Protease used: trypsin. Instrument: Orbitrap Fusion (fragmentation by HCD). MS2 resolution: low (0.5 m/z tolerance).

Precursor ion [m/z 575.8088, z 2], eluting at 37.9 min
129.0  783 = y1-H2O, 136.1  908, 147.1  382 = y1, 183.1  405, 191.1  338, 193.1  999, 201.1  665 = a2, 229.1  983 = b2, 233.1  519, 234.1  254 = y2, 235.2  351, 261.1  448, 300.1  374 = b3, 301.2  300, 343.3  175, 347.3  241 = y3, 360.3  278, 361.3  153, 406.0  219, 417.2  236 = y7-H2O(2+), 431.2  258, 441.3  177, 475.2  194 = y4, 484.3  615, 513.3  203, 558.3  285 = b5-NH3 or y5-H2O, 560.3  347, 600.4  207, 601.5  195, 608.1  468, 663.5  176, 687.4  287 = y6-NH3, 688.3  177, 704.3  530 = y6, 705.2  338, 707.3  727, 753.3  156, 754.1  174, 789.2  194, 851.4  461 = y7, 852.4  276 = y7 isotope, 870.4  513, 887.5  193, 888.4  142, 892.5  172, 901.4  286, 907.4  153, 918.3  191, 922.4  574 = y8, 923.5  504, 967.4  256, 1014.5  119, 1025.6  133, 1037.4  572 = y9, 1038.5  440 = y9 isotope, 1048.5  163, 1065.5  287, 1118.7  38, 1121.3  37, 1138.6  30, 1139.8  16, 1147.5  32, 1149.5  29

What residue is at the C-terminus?
Lysine, i.e. K.

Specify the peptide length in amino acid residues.
Peptide length = 10 residues.

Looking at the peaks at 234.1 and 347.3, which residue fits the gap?
gap=113.2; residue=leucine or isoleucine (L/I); residue mass=113.1

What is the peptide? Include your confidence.
LDAFQTQLSK (99%)

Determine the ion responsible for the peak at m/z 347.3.
The signal at m/z 347.3 corresponds to y3, namely the last 3 residues (LSK), charge 1+.

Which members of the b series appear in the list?
b2 and b3.

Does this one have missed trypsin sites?
Missed sites: 0.

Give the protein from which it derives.
Proteasome activator complex subunit 1 (psme1.L, Q640X8), residues 162 to 171; it is shared, with other genes numbering 2.